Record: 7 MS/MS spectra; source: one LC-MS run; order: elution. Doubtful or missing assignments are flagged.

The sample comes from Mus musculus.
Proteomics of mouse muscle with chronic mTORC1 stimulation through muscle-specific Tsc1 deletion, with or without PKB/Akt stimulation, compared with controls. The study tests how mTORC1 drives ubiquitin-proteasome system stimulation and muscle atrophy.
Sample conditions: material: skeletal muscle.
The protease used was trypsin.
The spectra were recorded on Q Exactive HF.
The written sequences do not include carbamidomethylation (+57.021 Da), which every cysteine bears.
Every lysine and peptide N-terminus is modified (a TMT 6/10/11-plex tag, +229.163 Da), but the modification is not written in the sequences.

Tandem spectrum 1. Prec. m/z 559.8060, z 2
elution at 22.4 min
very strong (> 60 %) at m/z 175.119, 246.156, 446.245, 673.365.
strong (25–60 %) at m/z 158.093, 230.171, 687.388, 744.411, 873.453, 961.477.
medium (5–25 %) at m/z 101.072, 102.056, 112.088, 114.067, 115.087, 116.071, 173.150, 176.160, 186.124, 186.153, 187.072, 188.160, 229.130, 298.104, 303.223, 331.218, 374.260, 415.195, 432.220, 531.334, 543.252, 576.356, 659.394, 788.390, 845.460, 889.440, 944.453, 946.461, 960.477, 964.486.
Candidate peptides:
1. TDLQGEAR | 99%
Modifications: only the fixed ones
Molecular formula: C43[13C]4H80N13[15N]O17
Error: +3.9 ppm
Backbone bonds with an ion: 6 of 7
Precursor neutral mass: 1117.597 Da
Annotated peaks: y1+ +R at 175.119, y2+ +A at 246.156, y4+ +GE at 432.220, y6+ +LQ at 673.365, y7+ +D at 788.390, b1+ +T at 331.218, b2+ +D at 446.245, b4+ +LQ at 687.388, b5+ +G at 744.411, b6+ +E at 873.453, y1-NH3+ at 158.093, y2-NH3+ at 229.130, y4-NH3+ at 415.195, y5-NH3+ at 543.252, a1+ at 303.223, a3+ at 531.334, a4+ at 659.394, a6+ at 845.460, internal GE at 187.072, Q immonium at 101.072, E immonium at 102.056, R-NH3 immonium at 112.088, intact tag at 230.171

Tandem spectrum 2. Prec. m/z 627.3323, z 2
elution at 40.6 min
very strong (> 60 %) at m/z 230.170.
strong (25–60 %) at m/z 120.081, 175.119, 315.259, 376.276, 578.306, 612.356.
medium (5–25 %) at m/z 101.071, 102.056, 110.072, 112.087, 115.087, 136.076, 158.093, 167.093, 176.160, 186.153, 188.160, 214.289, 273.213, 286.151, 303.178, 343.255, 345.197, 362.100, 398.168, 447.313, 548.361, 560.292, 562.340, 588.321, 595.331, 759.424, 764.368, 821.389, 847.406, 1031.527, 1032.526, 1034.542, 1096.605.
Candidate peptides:
1. LM[Oxidation]ADFQAGR | 99%
Modifications: oxidation on M2
Molecular formula: C51[13C]4H89N14[15N]O16S
Error: +5.1 ppm
Backbone bonds with an ion: 5 of 8
Precursor neutral mass: 1252.650 Da
Annotated peaks: y1+ +R at 175.119, y3+ +AG at 303.178, y5+ +FQ at 578.306, y7+ +AD at 764.368, b1+ +L at 343.255, y1-NH3+ at 158.093, y3-NH3+ at 286.151, y8-CH4SO+ at 847.406, b4-CH4SO+ at 612.356, b5-CH4SO+ at 759.424, a1+ at 315.259, parent-CH4SO++ at 595.331, Q immonium at 101.071, R-NH3 immonium at 112.087, F immonium at 120.081, intact tag at 230.170

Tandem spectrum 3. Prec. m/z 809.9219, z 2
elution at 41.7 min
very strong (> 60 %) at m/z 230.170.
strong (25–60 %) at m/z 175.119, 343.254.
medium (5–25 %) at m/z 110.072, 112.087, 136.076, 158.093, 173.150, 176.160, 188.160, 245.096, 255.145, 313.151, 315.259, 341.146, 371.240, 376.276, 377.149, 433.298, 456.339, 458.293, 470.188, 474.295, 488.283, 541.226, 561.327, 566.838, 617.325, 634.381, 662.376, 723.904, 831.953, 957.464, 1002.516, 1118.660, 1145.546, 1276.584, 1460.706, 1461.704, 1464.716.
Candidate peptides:
1. IMSTPGGEEAIER | 99%
Modifications: only the fixed ones
Molecular formula: C65[13C]4H116N17[15N]O24S
Error: +3.5 ppm
Backbone bonds with an ion: 7 of 12
Precursor neutral mass: 1617.829 Da
Annotated peaks: y1+ +R at 175.119, y4+ +AIE at 488.283, y5+ +E at 617.325, y9+ at 957.464, y11+ +ST at 1145.546, y12+ +M at 1276.584, b1+ +I at 343.254, b2+ +M at 474.295, b3+ +S at 561.327, b4+ +T at 662.376, b8+ at 1002.516, y1-NH3+ at 158.093, a1+ at 315.259, a4+ at 634.381, internal TPGG at 313.151, internal PGGE at 341.146, internal PGGEE at 470.188, internal PGGEEA at 541.226, R-NH3 immonium at 112.087, intact tag at 230.170

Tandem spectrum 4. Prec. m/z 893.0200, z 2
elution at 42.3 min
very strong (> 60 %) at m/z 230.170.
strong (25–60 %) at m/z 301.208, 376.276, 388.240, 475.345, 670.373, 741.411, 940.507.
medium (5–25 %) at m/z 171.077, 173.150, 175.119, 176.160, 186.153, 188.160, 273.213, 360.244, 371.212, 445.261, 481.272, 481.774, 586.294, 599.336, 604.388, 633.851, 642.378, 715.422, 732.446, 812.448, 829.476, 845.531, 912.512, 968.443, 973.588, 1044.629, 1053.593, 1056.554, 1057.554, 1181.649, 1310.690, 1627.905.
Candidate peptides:
1. ASGPGAAAQIQEVK | 99%
Modifications: only the fixed ones
Molecular formula: C72[13C]8H135N19[15N]2O24
Error: +3.2 ppm
Backbone bonds with an ion: 12 of 13
Precursor neutral mass: 1784.025 Da
Annotated peaks: y1+ +K at 376.276, y2+ +V at 475.345, y3+ +E at 604.388, y4+ +Q at 732.446, y5+ +I at 845.531, y6+ +Q at 973.588, y7+ +A at 1044.629, b1+ +A at 301.208, b2+ +S at 388.240, b3+ +G at 445.261, b5+ +PG at 599.336, b6+ +A at 670.373, b7+ +A at 741.411, b8+ +A at 812.448, b9+ +Q at 940.507, b10+ +I at 1053.593, b11+ +Q at 1181.649, b12+ +E at 1310.690, y4-NH3+ at 715.422, a1+ at 273.213, a2+ at 360.244, a6+ at 642.378, a9+ at 912.512, intact tag at 230.170

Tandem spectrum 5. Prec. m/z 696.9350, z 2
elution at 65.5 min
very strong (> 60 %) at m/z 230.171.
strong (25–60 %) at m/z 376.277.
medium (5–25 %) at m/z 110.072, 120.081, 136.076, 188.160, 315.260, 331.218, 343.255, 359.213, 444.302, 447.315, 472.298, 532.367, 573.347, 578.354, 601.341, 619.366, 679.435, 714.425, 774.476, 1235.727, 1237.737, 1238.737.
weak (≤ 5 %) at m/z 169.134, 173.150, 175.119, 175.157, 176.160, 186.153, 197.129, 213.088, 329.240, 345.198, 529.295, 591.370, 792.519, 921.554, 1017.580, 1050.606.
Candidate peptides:
1. LEEFLRK | 45%
2. IEEFIRK | 45%
Precursor neutral mass: 1391.855 Da
Annotated peaks, assuming the first: y1+ +K at 376.277, y2+ +R at 532.367, y4+ +FL at 792.519, y5+ +E at 921.554, y6+ +E at 1050.606, b1+ +L at 343.255, b2+ +E at 472.298, b3+ +E at 601.341, b6+ +FLR at 1017.580, a1+ at 315.260, a2+ at 444.302, a3+ at 573.347, F immonium at 120.081, intact tag at 230.171

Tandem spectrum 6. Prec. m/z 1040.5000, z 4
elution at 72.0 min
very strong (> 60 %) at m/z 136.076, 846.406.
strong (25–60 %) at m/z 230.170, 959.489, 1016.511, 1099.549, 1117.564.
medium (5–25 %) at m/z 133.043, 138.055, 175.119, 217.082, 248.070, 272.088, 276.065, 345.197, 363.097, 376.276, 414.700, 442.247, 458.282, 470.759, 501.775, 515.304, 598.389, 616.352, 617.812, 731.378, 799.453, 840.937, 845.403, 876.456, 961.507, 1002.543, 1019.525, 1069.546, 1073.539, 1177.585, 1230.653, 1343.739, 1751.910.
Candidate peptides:
1. DLGTDDLGTYSCDVTDTDGIASSYLIDEEEM[Oxidation]KR | 90%
Modifications: oxidation on M31
Molecular formula: C168[13C]8H278N40[15N]2O69S2
Error: +12.6 ppm
Backbone bonds with an ion: 10 of 32
Precursor neutral mass: 4157.971 Da
Annotated peaks: y1+ +R at 175.119, b1+ +D at 345.197, b2+ +L at 458.282, b3+ +G at 515.304, b4+ +T at 616.352, b5+ +D at 731.378, b6+ +D at 846.406, b7+ +L at 959.489, b8+ +G at 1016.511, b9+ +T at 1117.564, y6-CH4SO+ at 1002.543, y8-CH4SO+ at 1230.653, y9-CH4SO+ at 1343.739, y13-CH4SO+ at 1751.910, b9-H2O+ at 1099.549, internal TD at 217.082, internal SC at 248.070, internal CD at 276.065, internal SCD at 363.097, C(cam) immonium at 133.043, Y immonium at 136.076, intact tag at 230.170

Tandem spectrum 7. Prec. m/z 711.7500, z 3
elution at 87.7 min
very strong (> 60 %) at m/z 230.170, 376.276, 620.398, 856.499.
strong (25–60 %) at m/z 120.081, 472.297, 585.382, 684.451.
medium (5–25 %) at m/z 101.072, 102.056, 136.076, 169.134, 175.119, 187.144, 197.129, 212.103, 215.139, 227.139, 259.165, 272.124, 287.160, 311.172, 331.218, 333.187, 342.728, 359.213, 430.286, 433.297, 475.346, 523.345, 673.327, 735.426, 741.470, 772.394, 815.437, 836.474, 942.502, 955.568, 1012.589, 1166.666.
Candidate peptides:
1. EILVGDVGATITDPFK | 99%
Modifications: only the fixed ones
Molecular formula: C92[13C]8H163N19[15N]2O29
Error: +6.9 ppm
Backbone bonds with an ion: 13 of 15
Precursor neutral mass: 2132.228 Da
Annotated peaks: y1+ +K at 376.276, y2+ +F at 523.345, y3+ +P at 620.398, y4+ +D at 735.426, y5+ +T at 836.474, b1+ +E at 359.213, b2+ +I at 472.297, b3+ +L at 585.382, b4+ +V at 684.451, b5+ +G at 741.470, b6+ +D at 856.499, b7+ +V at 955.568, b8+ +G at 1012.589, b10-H2O+ at 1166.666, a1+ at 331.218, internal TI-CO at 187.144, internal TI-H2O at 197.129, internal TI at 215.139, internal VGD at 272.124, E immonium at 102.056, F immonium at 120.081, intact tag at 230.170